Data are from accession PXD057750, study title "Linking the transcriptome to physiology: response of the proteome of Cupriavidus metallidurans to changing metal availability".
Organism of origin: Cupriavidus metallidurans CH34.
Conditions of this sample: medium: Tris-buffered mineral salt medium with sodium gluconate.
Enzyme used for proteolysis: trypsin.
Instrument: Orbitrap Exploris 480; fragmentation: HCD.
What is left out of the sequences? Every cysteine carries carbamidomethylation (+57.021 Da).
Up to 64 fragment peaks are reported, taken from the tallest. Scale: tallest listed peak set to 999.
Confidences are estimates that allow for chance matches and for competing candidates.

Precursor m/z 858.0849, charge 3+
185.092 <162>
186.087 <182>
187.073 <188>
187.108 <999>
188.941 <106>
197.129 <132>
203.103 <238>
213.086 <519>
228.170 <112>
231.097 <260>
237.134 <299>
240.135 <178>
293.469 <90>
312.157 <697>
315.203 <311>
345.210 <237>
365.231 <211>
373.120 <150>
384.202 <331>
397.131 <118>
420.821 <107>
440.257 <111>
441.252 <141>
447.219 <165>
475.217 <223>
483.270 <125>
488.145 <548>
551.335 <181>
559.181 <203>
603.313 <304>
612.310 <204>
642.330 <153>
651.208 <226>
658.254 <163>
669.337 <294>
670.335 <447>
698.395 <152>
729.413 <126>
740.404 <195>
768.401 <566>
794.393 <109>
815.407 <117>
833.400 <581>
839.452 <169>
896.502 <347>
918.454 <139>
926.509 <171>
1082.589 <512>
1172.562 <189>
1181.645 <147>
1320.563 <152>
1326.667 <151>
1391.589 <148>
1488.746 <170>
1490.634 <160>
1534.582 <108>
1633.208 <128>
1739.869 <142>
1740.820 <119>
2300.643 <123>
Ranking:
1. TEKPDVYPDCDAVGVEVFHVKPA 0.99
Bonds covered: 11 of 22 | Protein's organism: Cupriavidus metallidurans | Neutral mass: 2571.233 Da | Residues the ladder does not order: T1-E2, K3-V6, P8-D11, G14-V15, E16-V17, H19-V20, P22-A23
Fragment assignments: 187.108 -> y2, 203.103 -> a2, 213.086 -> b2-H2O, 231.097 -> b2, 312.157 -> int PDV, 315.203 -> y3, 365.231 -> int HVK, 373.120 -> int PDC, 384.202 -> int VFH, 475.217 -> int PDVY, 483.270 -> int VFHV, 488.145 -> int PDCD, 551.335 -> y5, 559.181 -> int PDCDA, 658.254 -> int PDCDAV, 670.335 -> b6, 698.395 -> y6, 815.407 -> b7-H2O, 833.400 -> b7, 926.509 -> y8, 1082.589 -> y10, 1181.645 -> y11, 1320.563 -> b11, 1391.589 -> b12, 1490.634 -> b13, 1739.869 -> y16